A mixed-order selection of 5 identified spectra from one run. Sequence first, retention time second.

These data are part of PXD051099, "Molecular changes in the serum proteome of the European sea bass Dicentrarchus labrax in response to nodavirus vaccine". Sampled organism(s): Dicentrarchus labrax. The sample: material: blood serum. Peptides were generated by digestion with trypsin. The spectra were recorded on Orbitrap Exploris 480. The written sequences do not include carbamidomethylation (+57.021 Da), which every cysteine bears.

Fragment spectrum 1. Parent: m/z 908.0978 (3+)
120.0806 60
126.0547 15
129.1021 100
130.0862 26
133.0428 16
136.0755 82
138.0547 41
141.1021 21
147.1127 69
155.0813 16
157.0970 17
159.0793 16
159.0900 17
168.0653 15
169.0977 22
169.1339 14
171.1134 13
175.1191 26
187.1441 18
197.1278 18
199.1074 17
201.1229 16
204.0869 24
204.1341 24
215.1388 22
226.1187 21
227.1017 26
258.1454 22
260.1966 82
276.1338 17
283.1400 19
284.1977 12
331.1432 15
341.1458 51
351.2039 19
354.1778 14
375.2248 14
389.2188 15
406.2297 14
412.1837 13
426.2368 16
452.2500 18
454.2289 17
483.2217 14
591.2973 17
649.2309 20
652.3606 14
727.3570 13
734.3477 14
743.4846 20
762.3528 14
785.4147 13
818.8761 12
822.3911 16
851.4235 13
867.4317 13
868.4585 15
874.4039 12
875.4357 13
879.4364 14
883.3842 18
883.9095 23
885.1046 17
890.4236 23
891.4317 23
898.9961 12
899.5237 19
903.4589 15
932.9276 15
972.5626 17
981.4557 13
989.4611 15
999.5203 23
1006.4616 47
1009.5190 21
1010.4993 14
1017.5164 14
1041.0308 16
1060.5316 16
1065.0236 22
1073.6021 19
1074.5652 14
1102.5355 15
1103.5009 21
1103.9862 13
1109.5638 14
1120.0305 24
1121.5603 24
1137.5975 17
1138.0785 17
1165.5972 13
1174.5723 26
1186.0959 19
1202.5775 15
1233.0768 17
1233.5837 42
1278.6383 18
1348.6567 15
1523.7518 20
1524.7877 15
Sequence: VGTPENIFVECQDCTGGDIRVDIK
Estimated confidence: 0.99
Other contenders: none
Assigned peaks: 120.0806 immonium F, 129.1021 a2, 130.0862 y1-NH3, 133.0428 immonium C(cam), 147.1127 y1, 157.0970 b2, 258.1454 b3, 260.1966 y2, 341.1458 int. PEN, 375.2248 y3, 454.2289 int. PENI, 743.4846 y6, 818.8761 y14++, 822.3911 y21+++, 874.4039 y15-H2O++, 883.3842 y15++, 932.9276 y16++, 972.5626 y9, 1006.4616 y17++, 1073.6021 y10, 1120.0305 y19++, 1233.0768 y21++, 1233.5837 y21++ isotope, 1348.6567 y12
Probably mixed in: APGQELMFDLVASNNKEEVSLTFGK [z=3] - 169.0977 b2, 204.1341 y2, 226.1187 b3, 351.2039 y3, 354.1778 b4, 452.2500 y4, 483.2217 b5, 1009.5190 y9
tR = 90.3 min

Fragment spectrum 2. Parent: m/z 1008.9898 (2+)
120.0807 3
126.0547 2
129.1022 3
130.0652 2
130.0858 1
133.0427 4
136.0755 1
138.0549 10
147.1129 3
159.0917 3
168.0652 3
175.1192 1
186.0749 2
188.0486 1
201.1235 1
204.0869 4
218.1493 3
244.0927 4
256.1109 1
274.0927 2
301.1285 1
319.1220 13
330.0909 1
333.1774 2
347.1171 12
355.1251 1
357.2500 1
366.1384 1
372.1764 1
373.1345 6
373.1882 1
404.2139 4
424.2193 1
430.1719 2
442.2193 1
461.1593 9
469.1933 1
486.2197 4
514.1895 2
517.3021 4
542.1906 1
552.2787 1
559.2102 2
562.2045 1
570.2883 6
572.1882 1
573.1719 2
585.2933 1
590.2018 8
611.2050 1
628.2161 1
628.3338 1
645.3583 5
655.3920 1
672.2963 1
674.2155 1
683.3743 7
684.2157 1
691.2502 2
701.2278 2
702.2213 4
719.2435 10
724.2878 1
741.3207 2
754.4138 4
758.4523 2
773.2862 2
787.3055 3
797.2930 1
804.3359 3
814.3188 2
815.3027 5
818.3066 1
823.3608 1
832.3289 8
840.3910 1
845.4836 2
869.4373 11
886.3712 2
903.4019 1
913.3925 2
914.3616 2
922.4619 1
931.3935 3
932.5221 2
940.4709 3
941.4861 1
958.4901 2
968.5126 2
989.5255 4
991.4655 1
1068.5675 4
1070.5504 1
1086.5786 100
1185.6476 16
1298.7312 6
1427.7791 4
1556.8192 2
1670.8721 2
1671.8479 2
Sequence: CWNEELVPGSSIQIADAK
Estimated confidence: 0.99
Other contenders: none
Assigned peaks: 129.1022 y1-H2O, 130.0858 y1-NH3, 133.0427 a1, 147.1129 y1, 159.0917 immonium W, 201.1235 y2-NH3, 218.1493 y2, 244.0927 int. NE, 301.1285 int. WN, 319.1220 a2, 333.1774 y3, 347.1171 b2, 355.1251 int. NEE-H2O, 372.1764 int. EEL, 373.1345 int. NEE, 404.2139 y4, 430.1719 int. WNE, 461.1593 b3, 486.2197 int. NEEL, 517.3021 y5, 562.2045 a4, 570.2883 int. PGSSIQ, 572.1882 b4-H2O, 573.1719 b4-NH3, 590.2018 b4, 628.3338 y6-NH3, 645.3583 y6, 691.2502 a5, 701.2278 b5-H2O, 702.2213 b5-NH3, 719.2435 b5, 804.3359 a6, 814.3188 b6-H2O, 815.3027 b6-NH3, 832.3289 b6, 903.4019 a7, 913.3925 b7-H2O, 914.3616 b7-NH3, 931.3935 b7, 989.5255 y10, 1068.5675 y11-H2O, 1086.5786 y11, 1185.6476 y12, 1298.7312 y13, 1427.7791 y14, 1556.8192 y15, 1670.8721 y16
tR = 74.6 min

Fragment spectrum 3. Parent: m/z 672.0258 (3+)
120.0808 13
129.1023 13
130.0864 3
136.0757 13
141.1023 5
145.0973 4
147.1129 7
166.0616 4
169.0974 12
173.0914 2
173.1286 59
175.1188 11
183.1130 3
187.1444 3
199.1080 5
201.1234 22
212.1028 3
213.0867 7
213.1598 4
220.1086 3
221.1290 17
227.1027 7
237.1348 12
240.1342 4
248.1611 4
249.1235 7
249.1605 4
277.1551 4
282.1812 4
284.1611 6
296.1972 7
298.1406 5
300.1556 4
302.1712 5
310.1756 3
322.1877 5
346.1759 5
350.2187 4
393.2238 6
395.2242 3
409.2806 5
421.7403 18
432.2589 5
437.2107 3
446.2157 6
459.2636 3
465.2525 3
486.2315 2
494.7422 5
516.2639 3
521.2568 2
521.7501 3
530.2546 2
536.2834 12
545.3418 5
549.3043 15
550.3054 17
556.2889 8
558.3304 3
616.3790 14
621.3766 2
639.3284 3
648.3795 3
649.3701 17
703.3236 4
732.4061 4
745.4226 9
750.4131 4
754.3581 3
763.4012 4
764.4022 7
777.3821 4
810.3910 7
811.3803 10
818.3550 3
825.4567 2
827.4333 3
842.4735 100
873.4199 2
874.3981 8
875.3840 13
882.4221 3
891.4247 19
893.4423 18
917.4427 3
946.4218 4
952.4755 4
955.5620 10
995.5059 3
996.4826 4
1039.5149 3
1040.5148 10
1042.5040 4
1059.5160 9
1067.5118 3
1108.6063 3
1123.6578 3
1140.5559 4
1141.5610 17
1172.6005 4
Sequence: GM[Oxidation]KTETLNPAIPEALAVSR
Estimated confidence: 0.99
Other contenders: none
Assigned peaks: 175.1188 y1, 282.1812 int. PAI, 298.1406 int. PEA, 421.7403 y8++, 432.2589 y4, 437.2107 b8-H2O++, 446.2157 b8++, 486.2315 b9-NH3++, 494.7422 b9++, 521.2568 b10-H2O++, 521.7501 b10-NH3++, 545.3418 y5, 616.3790 y6, 745.4226 y7, 777.3821 b7, 825.4567 y8-NH3, 827.4333 b16++, 842.4735 y8, 873.4199 b8-H2O, 874.3981 b8-NH3, 891.4247 b8, 955.5620 y9, 1059.5160 b10, 1108.6063 b11-CH4SO, 1123.6578 y11, 1172.6005 b11
Probably mixed in: VHLDAITSDNAGNM[Oxidation]YAFR [z=3] - 237.1348 b2, 322.1877 y2, 350.2187 b3, 393.2238 y3, 536.2834 b5, 556.2889 y4, 649.3701 b6, 703.3236 y5, 750.4131 b7, 952.4755 b9
tR = 56.3 min

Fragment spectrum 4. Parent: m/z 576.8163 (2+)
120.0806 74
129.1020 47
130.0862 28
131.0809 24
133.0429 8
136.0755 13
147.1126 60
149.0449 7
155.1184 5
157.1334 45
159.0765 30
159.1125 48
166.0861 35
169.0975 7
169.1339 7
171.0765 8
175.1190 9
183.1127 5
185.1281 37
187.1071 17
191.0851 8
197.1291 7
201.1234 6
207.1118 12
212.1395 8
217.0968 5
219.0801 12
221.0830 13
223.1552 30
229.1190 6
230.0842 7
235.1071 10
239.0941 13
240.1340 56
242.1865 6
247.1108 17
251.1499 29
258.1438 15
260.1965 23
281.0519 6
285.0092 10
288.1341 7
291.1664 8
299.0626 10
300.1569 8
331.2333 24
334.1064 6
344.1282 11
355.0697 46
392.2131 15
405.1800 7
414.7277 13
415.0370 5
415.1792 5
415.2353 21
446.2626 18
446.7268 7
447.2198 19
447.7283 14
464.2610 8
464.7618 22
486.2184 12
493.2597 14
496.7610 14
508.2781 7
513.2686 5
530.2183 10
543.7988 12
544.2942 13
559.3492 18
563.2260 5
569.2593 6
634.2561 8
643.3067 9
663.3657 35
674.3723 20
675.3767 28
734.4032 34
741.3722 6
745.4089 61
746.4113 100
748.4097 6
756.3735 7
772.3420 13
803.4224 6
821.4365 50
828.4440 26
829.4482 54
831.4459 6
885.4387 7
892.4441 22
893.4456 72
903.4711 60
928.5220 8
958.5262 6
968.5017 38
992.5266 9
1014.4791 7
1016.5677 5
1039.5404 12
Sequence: LAFSAGLTTSGK
Estimated confidence: 0.99
Other contenders: none
Assigned peaks: 120.0806 immonium F, 129.1020 y1-H2O, 130.0862 y1-NH3, 147.1126 y1, 157.1334 a2, 185.1281 b2, 187.1071 y2-NH3, 291.1664 y3, 392.2131 y4, 493.2597 y5, 663.3657 y7, 734.4032 y8, 803.4224 y9-H2O, 821.4365 y9, 968.5017 y10, 1039.5404 y11
Probably mixed in: ASVM[Oxidation]ADIDALK [z=2] - 159.0765 b2, 258.1438 b3, 260.1965 y2, 331.2333 y3, 405.1800 b4, 446.2626 y4, 674.3723 y6, 745.4089 y7, 892.4441 y8
tR = 49.0 min

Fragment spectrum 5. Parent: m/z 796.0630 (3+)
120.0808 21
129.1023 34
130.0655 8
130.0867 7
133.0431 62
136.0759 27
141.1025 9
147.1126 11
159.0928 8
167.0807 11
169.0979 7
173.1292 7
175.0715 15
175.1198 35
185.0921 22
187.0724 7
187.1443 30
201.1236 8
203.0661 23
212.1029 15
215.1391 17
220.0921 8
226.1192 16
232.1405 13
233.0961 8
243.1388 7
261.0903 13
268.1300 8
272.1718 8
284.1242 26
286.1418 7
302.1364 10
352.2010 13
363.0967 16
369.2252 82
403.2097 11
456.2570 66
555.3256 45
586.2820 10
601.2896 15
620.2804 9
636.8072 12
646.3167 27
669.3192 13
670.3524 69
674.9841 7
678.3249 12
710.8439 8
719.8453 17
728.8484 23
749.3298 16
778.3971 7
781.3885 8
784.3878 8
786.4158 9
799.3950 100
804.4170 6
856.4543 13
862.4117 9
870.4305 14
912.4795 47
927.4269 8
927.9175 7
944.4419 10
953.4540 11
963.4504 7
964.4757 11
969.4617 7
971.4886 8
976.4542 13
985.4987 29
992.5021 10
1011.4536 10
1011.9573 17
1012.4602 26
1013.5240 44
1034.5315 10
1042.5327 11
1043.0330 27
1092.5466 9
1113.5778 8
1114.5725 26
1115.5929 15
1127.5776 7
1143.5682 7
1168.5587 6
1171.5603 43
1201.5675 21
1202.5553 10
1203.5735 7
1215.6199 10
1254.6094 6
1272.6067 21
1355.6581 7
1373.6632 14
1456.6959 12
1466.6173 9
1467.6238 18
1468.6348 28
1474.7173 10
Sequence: DSVTSRPLEGETTTLEDVSPPR
Estimated confidence: 0.99
Other contenders: none
Assigned peaks: 167.0807 int. SP-H2O, 173.1292 int. VT-CO, 175.0715 a2, 175.1198 y1, 185.0921 int. SP, 187.0724 int. EG, 187.1443 int. TL-CO, 201.1236 int. VT, 203.0661 b2, 215.1391 int. TL, 272.1718 y2, 284.1242 b3-H2O, 302.1364 b3, 352.2010 y3-NH3, 369.2252 y3, 456.2570 y4, 555.3256 y5, 586.2820 b11++, 636.8072 b12++, 646.3167 b6, 670.3524 y6, 678.3249 b13-H2O++, 728.8484 b14-H2O++, 781.3885 y7-H2O, 799.3950 y7, 856.4543 b8, 912.4795 y8, 985.4987 b9, 992.5021 y18++, 1013.5240 y9, 1043.0330 y19++, 1114.5725 y10, 1143.5682 a11, 1171.5603 b11, 1215.6199 y11, 1254.6094 b12-H2O, 1272.6067 b12, 1355.6581 b13-H2O, 1373.6632 b13, 1456.6959 b14-H2O, 1474.7173 b14
tR = 57.1 min